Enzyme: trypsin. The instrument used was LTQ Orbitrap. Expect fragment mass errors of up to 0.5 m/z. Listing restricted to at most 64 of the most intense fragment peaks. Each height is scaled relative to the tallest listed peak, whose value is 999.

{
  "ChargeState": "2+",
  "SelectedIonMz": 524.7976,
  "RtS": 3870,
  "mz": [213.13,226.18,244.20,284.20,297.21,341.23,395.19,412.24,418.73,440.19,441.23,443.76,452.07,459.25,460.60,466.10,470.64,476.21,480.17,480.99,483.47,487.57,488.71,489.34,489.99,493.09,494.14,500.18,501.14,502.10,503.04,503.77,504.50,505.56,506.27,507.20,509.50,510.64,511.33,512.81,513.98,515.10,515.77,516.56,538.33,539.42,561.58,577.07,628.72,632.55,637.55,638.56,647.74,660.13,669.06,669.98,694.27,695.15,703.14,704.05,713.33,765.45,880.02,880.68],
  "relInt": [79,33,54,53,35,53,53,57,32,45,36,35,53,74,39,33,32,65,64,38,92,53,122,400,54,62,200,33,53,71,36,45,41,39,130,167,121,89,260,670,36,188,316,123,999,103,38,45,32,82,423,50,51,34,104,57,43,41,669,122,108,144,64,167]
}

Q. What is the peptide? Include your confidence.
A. {"APDQVPLFR[Label:13C(6)]": "firm"}

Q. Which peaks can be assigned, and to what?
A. 538.33 [y4]; 637.55 [y5 +V]; 765.45 [y6 +Q]; 880.68 [y7 +D]; 489.34 [y8²⁺ +P]; 284.20 [b3 +APD]; 412.24 [b4 +Q]; 511.33 [b5 +V]; 395.19 [b4-NH3]; 515.77 [precursor-H2O²⁺]; 539.42 [y4 iso1]; 638.56 [y5 iso1]

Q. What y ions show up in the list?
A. y4, y5, y6, y7 and y8.

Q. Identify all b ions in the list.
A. b3, b4 and b5.

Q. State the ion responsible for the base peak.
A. Identity of m/z 538.33: y4 - the last 4 residues (PLFR), charge 1+.

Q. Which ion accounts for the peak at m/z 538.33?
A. What appears at m/z 538.33 is y4, namely the last 4 residues (PLFR), charge 1+.